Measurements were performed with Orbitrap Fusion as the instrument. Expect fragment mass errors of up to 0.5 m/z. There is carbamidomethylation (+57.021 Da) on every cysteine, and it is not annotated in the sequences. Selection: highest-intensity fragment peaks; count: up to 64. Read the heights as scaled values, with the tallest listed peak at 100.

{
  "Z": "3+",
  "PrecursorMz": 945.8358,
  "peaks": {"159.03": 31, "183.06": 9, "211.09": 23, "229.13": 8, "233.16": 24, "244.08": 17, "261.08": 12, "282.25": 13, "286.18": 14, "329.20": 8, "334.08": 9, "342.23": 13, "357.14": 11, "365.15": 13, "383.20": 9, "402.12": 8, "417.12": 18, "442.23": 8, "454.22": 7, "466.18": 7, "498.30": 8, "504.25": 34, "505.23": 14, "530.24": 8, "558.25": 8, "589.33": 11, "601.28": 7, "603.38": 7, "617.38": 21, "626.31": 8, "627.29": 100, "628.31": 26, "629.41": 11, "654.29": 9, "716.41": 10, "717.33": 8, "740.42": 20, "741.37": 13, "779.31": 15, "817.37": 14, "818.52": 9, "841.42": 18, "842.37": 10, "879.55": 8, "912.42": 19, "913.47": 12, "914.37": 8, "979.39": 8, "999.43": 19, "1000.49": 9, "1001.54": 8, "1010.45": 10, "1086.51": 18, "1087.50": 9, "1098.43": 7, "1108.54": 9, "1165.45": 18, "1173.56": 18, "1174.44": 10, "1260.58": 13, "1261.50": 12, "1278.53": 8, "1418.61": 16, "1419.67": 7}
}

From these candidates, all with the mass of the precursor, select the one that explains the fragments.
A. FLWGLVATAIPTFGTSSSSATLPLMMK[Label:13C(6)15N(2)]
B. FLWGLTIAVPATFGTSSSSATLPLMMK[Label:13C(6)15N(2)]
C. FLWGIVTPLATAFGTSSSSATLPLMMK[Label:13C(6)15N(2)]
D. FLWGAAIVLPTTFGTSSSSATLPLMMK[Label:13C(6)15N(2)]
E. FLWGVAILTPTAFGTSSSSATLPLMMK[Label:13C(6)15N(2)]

C fits best. Matched b and y fragment ions: 16 for A, 17 for B, 20 for C, 14 for D and 18 for E.

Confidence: 0.99
Explained peaks:
  286.18 y2
  417.12 y3
  530.24 y4
  627.29 y5
  740.42 y6
  841.42 y7
  912.42 y8
  999.43 y9
  1086.51 y10
  1173.56 y11
  1260.58 y12
  1418.61 y14
  1010.45 y20++
  261.08 b2
  504.25 b4
  617.38 b5
  716.41 b6
  817.37 b7
  233.16 a2
  589.33 a5
  159.03 W immonium
  505.23 b4 isotope
  628.31 y5 isotope
  818.52 b7 isotope
  842.37 y7 isotope
  913.47 y8 isotope
  1000.49 y9 isotope
  1087.50 y10 isotope
  1174.44 y11 isotope
  1261.50 y12 isotope
  1419.67 y14 isotope